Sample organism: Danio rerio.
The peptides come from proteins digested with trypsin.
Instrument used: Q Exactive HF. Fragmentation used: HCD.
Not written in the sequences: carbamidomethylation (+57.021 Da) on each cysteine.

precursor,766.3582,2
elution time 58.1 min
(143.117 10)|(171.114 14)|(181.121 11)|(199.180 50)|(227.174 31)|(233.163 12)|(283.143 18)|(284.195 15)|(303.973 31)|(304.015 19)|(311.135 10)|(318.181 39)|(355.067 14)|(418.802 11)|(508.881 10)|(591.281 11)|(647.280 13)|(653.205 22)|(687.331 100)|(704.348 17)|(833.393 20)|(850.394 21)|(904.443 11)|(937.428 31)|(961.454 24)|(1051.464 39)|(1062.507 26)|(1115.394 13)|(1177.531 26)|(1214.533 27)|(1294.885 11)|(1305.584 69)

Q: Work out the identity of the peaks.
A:
a2	143.117
b2	171.114
b3	318.181
y6	687.331
y7	850.394
y8	937.428
y9	1051.464
y10	1214.533

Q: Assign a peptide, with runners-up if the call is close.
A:
#1 GLFYNSYPEQEGK - 0.99
Looks chimeric with: ILGADTGAELEETGR (2+, m/z 766.38): b2 227.174, b3 284.195, y8 904.443, y9 961.454, y10 1062.507, y11 1177.531, y13 1305.584